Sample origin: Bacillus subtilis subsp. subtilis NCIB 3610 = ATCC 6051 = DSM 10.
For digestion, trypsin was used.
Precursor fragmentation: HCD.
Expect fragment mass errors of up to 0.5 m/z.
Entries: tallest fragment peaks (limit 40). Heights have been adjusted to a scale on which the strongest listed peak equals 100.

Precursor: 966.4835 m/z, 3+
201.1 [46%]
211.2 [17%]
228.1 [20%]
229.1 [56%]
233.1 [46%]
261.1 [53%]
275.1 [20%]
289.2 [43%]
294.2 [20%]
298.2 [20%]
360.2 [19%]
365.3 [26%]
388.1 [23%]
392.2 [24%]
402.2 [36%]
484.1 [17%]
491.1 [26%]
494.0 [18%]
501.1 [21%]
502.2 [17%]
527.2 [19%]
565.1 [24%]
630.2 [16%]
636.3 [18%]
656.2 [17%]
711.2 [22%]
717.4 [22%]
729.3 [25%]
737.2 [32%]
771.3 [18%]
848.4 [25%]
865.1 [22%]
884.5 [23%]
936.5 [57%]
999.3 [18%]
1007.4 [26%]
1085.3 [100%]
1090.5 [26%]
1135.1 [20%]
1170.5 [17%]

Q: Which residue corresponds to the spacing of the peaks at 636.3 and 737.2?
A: Subtraction gives 100.9, which matches the residue mass of threonine (T) (101.0).

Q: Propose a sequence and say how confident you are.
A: EVLC[Carbamidomethyl]QVPISTKEDIDYAAQTAAEAFK
Est. probability: 0.99

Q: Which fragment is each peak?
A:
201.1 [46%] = a2
211.2 [17%] = n/a
228.1 [20%] = n/a
229.1 [56%] = b2
233.1 [46%] = n/a
261.1 [53%] = n/a
275.1 [20%] = n/a
289.2 [43%] = n/a
294.2 [20%] = y2
298.2 [20%] = n/a
360.2 [19%] = n/a
365.3 [26%] = y3
388.1 [23%] = n/a
392.2 [24%] = n/a
402.2 [36%] = n/a
484.1 [17%] = b4-H2O
491.1 [26%] = n/a
494.0 [18%] = y4
501.1 [21%] = n/a
502.2 [17%] = n/a
527.2 [19%] = n/a
565.1 [24%] = y5
630.2 [16%] = b5
636.3 [18%] = y6
656.2 [17%] = n/a
711.2 [22%] = b6-H2O
717.4 [22%] = n/a
729.3 [25%] = b6
737.2 [32%] = y7
771.3 [18%] = n/a
848.4 [25%] = y8-NH3
865.1 [22%] = n/a
884.5 [23%] = n/a
936.5 [57%] = y9 or y17++
999.3 [18%] = n/a
1007.4 [26%] = y10
1085.3 [100%] = y20++
1090.5 [26%] = n/a
1135.1 [20%] = y21++
1170.5 [17%] = y11

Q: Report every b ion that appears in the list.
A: b2, b5 and b6.

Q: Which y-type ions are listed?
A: y2, y3, y4, y5, y6, y7, y10, y11, y20 and y21.

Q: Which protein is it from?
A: Malonate-semialdehyde dehydrogenase (iolA, P42412), residues 33 to 58.